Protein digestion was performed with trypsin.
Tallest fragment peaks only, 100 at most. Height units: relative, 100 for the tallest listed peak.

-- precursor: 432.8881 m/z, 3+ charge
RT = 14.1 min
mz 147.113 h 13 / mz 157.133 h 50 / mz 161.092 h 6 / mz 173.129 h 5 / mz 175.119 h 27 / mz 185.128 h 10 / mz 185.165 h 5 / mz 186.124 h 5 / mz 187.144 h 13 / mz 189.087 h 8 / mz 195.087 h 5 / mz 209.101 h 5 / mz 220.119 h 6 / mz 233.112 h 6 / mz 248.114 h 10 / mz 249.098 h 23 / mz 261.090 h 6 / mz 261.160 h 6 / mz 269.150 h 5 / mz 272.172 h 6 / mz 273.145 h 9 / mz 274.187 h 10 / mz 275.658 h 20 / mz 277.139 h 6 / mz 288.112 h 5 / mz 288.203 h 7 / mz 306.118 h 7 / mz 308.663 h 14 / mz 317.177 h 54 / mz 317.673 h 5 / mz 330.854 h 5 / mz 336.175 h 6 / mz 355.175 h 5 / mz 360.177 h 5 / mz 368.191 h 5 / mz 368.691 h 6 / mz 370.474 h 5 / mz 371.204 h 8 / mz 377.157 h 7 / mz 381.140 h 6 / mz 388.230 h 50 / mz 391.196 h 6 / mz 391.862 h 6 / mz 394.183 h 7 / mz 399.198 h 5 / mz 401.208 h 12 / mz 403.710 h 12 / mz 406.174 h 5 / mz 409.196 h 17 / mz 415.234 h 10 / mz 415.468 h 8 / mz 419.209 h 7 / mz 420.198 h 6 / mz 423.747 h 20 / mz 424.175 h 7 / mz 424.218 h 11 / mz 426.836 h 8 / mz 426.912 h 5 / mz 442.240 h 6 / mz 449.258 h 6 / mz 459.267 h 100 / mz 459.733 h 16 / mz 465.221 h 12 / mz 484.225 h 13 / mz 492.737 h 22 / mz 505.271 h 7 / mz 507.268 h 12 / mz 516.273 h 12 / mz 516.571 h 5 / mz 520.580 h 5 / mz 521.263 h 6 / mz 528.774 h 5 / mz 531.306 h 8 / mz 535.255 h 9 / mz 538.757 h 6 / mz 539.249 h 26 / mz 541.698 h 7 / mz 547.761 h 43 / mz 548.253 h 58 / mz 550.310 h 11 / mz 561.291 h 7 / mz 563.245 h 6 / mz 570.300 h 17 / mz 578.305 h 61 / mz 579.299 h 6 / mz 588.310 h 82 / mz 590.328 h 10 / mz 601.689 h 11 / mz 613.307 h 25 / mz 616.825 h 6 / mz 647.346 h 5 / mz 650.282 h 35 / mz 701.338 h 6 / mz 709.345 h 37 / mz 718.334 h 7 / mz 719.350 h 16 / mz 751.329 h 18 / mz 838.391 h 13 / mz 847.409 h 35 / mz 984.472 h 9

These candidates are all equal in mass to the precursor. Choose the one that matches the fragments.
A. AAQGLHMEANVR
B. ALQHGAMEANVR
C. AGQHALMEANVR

ALQHGAMEANVR, candidate B.

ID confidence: 0.99
Explained peaks: [(157.133, "a2+"), (175.119, "y1+"), (185.128, "b2+"), (195.087, "internal HG"), (261.090, "internal ME"), (274.187, "y2+"), (355.175, "b7++"), (360.177, "y6++"), (371.204, "y3-NH3+"), (388.230, "y3+"), (394.183, "internal QHGA"), (442.240, "y4-NH3+"), (459.267, "y4+"), (484.225, "y9-NH3++"), (492.737, "y9++"), (507.268, "b5+"), (547.761, "y10-H2O++"), (548.253, "y10-NH3++"), (550.310, "a6+"), (570.300, "y5-H2O+"), (578.305, "b6+"), (588.310, "y5+"), (613.307, "y11++"), (701.338, "y6-H2O+"), (709.345, "b7+"), (719.350, "y6+"), (838.391, "b8+"), (847.409, "y8+"), (984.472, "y9+")]